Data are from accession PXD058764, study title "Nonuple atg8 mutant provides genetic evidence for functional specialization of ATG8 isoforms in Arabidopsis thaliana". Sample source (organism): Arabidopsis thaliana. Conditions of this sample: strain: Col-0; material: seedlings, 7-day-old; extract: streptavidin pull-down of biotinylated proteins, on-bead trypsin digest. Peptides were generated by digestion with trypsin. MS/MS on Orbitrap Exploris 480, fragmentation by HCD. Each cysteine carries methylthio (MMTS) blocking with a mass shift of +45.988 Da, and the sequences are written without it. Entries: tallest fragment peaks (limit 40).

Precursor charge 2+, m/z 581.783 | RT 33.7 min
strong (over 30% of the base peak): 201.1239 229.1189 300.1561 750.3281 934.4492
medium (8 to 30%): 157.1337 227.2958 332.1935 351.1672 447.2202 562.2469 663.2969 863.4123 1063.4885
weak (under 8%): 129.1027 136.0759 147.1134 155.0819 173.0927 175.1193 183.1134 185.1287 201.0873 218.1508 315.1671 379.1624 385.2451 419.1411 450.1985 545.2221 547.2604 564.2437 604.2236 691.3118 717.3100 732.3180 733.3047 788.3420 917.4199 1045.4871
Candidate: VEALSTDDNAK (high)
Formula: C47H79N13O21; Calculated mass: 1161.5513 Da; Matched intensity: 87%; Bond coverage: 10 of 10
Fragment annotation: 129.1027 = y1-H2O+, 147.1134 = y1+, 157.1337 = int AL-CO, 173.0927 = int EA-CO, 185.1287 = int AL, 201.0873 = int EA, 201.1239 = a2+, 218.1508 = y2+, 229.1189 = b2+, 300.1561 = b3+, 315.1671 = y3-NH3+, 332.1935 = y3+, 419.1411 = int STDD, 447.2202 = y4+, 545.2221 = y5-NH3+, 562.2469 = y5+, 663.2969 = y6+, 732.3180 = y7-H2O+, 733.3047 = y7-NH3+, 750.3281 = y7+, 863.4123 = y8+, 917.4199 = y9-NH3+, 934.4492 = y9+, 1045.4871 = y10-H2O+, 1063.4885 = y10+